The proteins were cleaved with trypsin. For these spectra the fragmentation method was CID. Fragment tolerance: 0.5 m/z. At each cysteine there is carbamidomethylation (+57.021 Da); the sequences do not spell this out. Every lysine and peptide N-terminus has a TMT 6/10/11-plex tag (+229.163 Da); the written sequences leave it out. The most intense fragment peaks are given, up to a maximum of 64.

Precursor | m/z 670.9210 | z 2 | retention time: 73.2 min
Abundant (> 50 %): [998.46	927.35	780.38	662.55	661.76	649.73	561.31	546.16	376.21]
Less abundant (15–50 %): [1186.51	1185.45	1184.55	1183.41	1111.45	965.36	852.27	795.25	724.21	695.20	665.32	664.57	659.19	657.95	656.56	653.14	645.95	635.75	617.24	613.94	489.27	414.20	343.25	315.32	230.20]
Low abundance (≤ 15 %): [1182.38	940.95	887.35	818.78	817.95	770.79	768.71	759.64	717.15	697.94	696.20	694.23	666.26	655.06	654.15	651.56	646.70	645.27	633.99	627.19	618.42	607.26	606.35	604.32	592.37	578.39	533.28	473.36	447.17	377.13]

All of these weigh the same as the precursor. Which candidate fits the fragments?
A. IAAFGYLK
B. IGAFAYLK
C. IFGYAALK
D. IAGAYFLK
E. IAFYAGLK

E
A count of matched b and y ions gives 8 for A, 7 for B, 6 for C, 8 for D and 14 for E.

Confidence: 0.99
Explained peaks: 376.21 is y1; 489.27 is y2; 546.16 is y3; 617.24 is y4; 780.38 is y5; 927.35 is y6; 998.46 is y7; 343.25 is b1; 414.20 is b2; 561.31 is b3; 724.21 is b4; 795.25 is b5; 852.27 is b6; 965.36 is b7; 533.28 is a3; 661.76 is precursor-H2O++; 662.55 is precursor-NH3++; 377.13 is y1 isotope; 618.42 is y4 isotope